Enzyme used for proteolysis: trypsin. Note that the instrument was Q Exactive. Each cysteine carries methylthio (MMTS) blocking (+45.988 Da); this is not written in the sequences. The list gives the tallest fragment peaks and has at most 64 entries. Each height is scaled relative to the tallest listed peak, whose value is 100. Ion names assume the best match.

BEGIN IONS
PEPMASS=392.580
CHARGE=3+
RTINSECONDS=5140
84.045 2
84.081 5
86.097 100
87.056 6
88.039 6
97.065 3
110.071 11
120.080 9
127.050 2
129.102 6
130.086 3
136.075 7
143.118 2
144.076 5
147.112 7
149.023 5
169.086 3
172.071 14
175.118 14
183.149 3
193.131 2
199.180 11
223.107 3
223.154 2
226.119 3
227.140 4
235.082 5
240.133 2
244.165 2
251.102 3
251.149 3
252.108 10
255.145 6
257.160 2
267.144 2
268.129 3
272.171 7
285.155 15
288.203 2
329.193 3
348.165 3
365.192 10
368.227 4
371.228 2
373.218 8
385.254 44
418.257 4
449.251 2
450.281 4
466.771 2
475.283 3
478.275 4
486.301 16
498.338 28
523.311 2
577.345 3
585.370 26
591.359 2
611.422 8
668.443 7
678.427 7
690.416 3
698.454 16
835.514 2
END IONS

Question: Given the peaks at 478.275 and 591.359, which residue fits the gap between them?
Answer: It works out to 113.084, which fits leucine or isoleucine (L/I) (residue mass 113.084).

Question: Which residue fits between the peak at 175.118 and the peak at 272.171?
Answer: It works out to 97.053, which fits proline (P) (residue mass 97.053).

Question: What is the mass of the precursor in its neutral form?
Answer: Multiplying (m/z − 1.00728) by 3 gives a neutral mass of 1174.718 Da.

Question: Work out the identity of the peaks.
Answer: 175.118 -> y1 +R, 272.171 -> y2 +P, 373.218 -> y3 +T, 486.301 -> y4 +I, 585.370 -> y5 +V, 698.454 -> y6 +L, 835.514 -> y7 +H, 418.257 -> y7^2, 475.283 -> y8^2 +N, 478.275 -> b4, 591.359 -> b5 +L, 255.145 -> y2-NH3, 466.771 -> y8-NH3^2, 523.311 -> y9-NH3^2, 199.180 -> a2, 450.281 -> a4, 223.154 -> int(HL-CO), 251.149 -> int(HL), 252.108 -> int(NH), 365.192 -> int(LNH), 86.097 -> imm(L/I), 87.056 -> imm(N), 110.071 -> imm(H)

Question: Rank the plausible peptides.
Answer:
* LLNHLVITPR, 0.99

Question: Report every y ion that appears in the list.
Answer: y1, y2, y3, y4, y5, y6, y7 and y8.

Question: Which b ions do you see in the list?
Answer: b4 and b5.